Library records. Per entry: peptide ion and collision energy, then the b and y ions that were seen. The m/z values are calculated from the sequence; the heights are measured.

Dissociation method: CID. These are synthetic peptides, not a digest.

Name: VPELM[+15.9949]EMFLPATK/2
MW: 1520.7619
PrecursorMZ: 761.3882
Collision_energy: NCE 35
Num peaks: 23
248.160 5 y2
319.198 8 y3
326.171 4 b3
416.250 100 y4
439.255 12 b4
529.334 21 y5
542.264 2 y9²⁺
598.806 3 y10²⁺
663.328 10 y11²⁺
676.403 18 y6
711.854 96 y12²⁺
715.333 5 b6
807.443 2 y7
846.374 10 b7
936.486 15 y8
993.442 26 b8
1083.521 29 y9
1106.526 60 b9
1196.605 22 y10
1203.579 4 b10
1274.616 5 b11
1325.648 13 y11
1375.664 8 b12

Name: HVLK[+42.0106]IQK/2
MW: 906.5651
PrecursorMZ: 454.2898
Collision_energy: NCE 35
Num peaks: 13
147.113 3 y1
237.135 39 b2
260.666 2 b4²⁺
275.171 3 y2
317.208 1 b5²⁺
350.219 2 b3
388.255 4 y3
520.324 10 b4
558.361 8 y4
633.408 15 b5
671.445 100 y5
761.467 13 b6
770.513 24 y6

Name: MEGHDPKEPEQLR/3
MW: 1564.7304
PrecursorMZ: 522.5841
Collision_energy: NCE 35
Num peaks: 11
321.682 4 y5²⁺
416.262 1 y3
450.251 1 y7²⁺
462.698 5 b8²⁺
498.777 100 y8²⁺
511.224 2 b9²⁺
570.198 42 b5
642.357 8 y5
653.331 9 y11²⁺
717.852 4 y12²⁺
771.400 5 y6

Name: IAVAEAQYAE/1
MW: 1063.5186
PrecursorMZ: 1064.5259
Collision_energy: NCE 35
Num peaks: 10
484.277 2 b5
510.219 5 y4
555.314 7 b6
581.257 4 y5
683.372 27 b7
710.299 5 y6
781.336 7 y7
846.436 100 b8
880.405 7 y8
917.473 97 b9

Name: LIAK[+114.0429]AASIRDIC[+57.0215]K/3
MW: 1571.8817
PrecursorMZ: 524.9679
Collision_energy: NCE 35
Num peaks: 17
227.175 7 b2
298.213 1 b3
341.716 1 b6²⁺
402.723 2 y6²⁺
420.228 3 y3
446.239 4 y7²⁺
481.758 4 y8²⁺
517.277 7 y9²⁺
519.825 1 b9²⁺
540.350 2 b4
577.338 2 b10²⁺
611.388 1 b5
638.346 12 y10²⁺
673.864 100 y11²⁺
682.425 3 b6
713.895 2 b12²⁺
730.406 8 y12²⁺

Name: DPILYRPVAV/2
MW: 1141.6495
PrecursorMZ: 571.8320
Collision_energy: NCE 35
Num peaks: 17
189.123 2 y2
213.087 3 b2
326.171 34 b3
385.245 14 y4
439.255 43 b4
465.792 9 y8²⁺
477.774 5 b8²⁺
513.293 32 b9²⁺
514.319 6 y9²⁺
541.346 21 y5
602.318 13 b5
704.409 100 y6
758.420 23 b6
817.493 51 y7
930.577 7 y8
954.541 13 b8
1025.578 7 b9

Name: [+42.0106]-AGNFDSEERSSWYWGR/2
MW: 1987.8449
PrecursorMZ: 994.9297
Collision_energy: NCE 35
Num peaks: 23
418.220 4 y3
432.188 2 b4
547.215 1 b5
549.267 9 y8²⁺
581.283 5 y4
613.789 30 y9²⁺
678.310 2 y10²⁺
721.826 100 y11²⁺
767.362 5 y5
779.339 4 y12²⁺
852.874 2 y13²⁺
854.394 7 y6
909.895 1 y14²⁺
938.406 4 y15²⁺
941.426 13 y7
1048.433 4 b9
1097.528 1 y8
1135.465 2 b10
1222.497 2 b11
1408.576 4 b12
1571.640 5 b13
1757.719 1 b14
1814.740 2 b15

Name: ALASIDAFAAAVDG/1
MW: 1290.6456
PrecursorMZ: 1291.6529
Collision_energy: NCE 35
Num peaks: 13
432.209 1 y5
503.246 2 y6
571.309 2 b6
642.346 3 b7
650.314 2 y7
721.352 1 y8
789.414 6 b8
860.451 12 b9
931.488 31 b10
1002.525 62 b11
1101.594 100 b12
1107.532 1 y12
1216.621 47 b13

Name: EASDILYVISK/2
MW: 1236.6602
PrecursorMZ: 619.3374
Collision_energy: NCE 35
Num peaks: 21
201.087 2 b2
234.145 31 y2
288.119 1 b3
347.229 41 y3
403.146 4 b4
446.297 59 y4
475.781 2 y8²⁺
516.230 13 b5
519.297 7 y9²⁺
554.816 1 y10²⁺
609.361 100 y5
629.314 5 b6
722.445 90 y6
792.377 7 b7
835.529 13 y7
891.446 11 b8
950.556 6 y8
1004.530 13 b9
1037.588 16 y9
1091.562 6 b10
1108.625 2 y10

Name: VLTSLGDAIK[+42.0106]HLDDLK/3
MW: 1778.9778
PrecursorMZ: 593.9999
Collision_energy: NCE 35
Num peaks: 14
213.160 6 b2
260.197 10 y2
314.207 2 b3
514.324 4 b5
547.814 2 y9²⁺
605.327 1 y10²⁺
633.838 23 y11²⁺
645.874 2 b12²⁺
690.380 5 y12²⁺
733.896 11 y13²⁺
740.394 1 y6
760.901 7 b14²⁺
784.420 100 y14²⁺
840.962 4 y15²⁺

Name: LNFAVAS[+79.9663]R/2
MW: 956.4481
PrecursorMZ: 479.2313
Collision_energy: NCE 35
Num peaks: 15
175.119 5 y1
228.134 69 b2
342.117 11 y2
365.668 18 y6²⁺
375.203 44 b3
413.154 55 y3
422.689 6 y7²⁺
446.240 31 b4
512.223 50 y4
545.308 36 b5
583.260 58 y5
616.345 5 b6
730.328 100 y6
783.344 2 b7
844.371 6 y7